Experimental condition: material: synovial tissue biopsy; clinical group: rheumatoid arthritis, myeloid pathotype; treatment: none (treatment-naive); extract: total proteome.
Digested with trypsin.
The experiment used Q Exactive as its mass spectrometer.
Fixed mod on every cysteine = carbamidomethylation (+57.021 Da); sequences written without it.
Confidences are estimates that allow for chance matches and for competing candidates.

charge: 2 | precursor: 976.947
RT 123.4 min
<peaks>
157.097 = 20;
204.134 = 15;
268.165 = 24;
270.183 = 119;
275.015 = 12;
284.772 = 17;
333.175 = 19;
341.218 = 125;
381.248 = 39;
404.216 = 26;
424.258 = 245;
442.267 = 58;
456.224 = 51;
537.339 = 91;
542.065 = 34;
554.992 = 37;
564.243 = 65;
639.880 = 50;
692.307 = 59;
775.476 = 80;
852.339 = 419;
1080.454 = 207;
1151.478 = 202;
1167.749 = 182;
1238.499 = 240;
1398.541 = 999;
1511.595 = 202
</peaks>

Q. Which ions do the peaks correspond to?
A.
b1 157.097
y2 204.134
b2 270.183
y3 333.175
b3 341.218
y4 404.216
b4-H2O 424.258
b4 442.267
b5-H2O 537.339
y5 564.243
y6 692.307
y7 852.339
y9 1080.454
y10 1151.478
y11 1238.499
y12 1398.541

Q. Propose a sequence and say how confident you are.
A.
#1 [+43.0058]-LLATLCSAEVCQCAEGK [85%]

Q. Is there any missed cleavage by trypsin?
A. No missed cleavages.

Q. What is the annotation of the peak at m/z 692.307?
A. The ion y6 gives the peak at m/z 692.307; it corresponds to the last 6 residues (QCAEGK), charge 1+.